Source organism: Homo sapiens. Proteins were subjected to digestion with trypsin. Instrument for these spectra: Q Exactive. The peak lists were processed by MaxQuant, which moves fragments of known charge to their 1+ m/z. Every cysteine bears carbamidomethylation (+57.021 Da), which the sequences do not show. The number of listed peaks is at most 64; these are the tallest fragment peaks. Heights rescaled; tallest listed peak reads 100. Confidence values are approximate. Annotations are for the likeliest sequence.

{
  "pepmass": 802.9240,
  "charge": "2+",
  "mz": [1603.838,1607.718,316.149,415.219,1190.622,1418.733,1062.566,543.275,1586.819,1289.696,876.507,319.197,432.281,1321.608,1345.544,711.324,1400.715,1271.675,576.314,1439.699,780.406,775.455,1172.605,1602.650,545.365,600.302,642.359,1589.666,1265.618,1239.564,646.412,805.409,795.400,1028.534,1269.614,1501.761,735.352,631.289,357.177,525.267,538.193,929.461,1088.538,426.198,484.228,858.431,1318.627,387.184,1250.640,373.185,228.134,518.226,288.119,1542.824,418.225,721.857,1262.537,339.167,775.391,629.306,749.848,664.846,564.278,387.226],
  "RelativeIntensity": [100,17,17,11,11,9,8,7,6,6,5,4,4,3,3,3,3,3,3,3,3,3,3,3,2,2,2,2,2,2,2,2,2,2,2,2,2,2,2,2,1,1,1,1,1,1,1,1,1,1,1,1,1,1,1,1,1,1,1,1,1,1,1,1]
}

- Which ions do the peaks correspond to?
  m/z 288.12: internal GET
m/z 316.15: b3
m/z 319.20: y3
m/z 339.17: internal EVQ-H2O
m/z 357.18: internal EVQ
m/z 387.23: a4
m/z 415.22: b4
m/z 432.28: y4
m/z 525.27: b5-H2O
m/z 543.28: b5
m/z 545.37: y5
m/z 600.30: b6
m/z 646.41: y6
m/z 711.32: b7-H2O
m/z 775.46: y7
m/z 876.51: y8
m/z 1062.57: y10
m/z 1172.61: y11-H2O
m/z 1190.62: y11
m/z 1269.61: b12-NH3
m/z 1271.68: y12-H2O
m/z 1289.70: y12
m/z 1400.72: y13-H2O
m/z 1418.73: y13

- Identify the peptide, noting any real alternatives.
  {"SVEVQGETETIIATK": "confident, 99%"}

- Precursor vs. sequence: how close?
  Theoretical m/z 802.9225; mass error +1.8 ppm.

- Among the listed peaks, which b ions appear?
  b3, b4, b5 and b6.

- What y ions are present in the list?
  y3, y4, y5, y6, y7, y8, y10, y11, y12 and y13.